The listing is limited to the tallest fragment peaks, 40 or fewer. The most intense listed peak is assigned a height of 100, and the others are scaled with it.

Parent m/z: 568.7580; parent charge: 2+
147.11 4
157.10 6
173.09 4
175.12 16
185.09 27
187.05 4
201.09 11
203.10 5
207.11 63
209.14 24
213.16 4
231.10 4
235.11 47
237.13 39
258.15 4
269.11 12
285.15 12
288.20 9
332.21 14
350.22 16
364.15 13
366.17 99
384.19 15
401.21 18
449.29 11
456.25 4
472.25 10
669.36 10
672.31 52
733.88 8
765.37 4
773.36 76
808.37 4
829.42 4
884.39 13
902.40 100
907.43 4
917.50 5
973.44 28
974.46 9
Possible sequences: {"YAETCPAPER": 0.99}
Modified residues: none
Formula: C48H73N13O17S
Monoisotopic mass: 1135.4968 Da
Cleavages seen: 8 of 9
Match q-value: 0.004
Protein match: Unconventional myosin-Ic (MYO1C, O00159)
Location: 157-166
Organism: Homo sapiens
Peptide ends: one end was not made by the enzyme
Order not shown by the fragments: P8-E9
Interpreted peaks: 173.09 -> int(AE-CO), 175.12 -> y1, 201.09 -> int(AE), 203.10 -> int(ET-CO), 207.11 -> a2, 231.10 -> int(ET), 235.11 -> b2, 285.15 -> y5^2+, 364.15 -> b3, 384.19 -> y3-NH3, 401.21 -> y3, 472.25 -> y4, 672.31 -> y6, 773.36 -> y7, 884.39 -> y8-H2O, 902.40 -> y8, 973.44 -> y9

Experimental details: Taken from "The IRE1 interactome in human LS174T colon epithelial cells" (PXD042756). The sample under study is from Homo sapiens. Recorded for this sample: strain: LS174T; material: colon epithelial cell line. Protein cleavage by trypsin. Data were collected on Q Exactive. Fragments with a clear isotope pattern were recalculated as singly charged ions.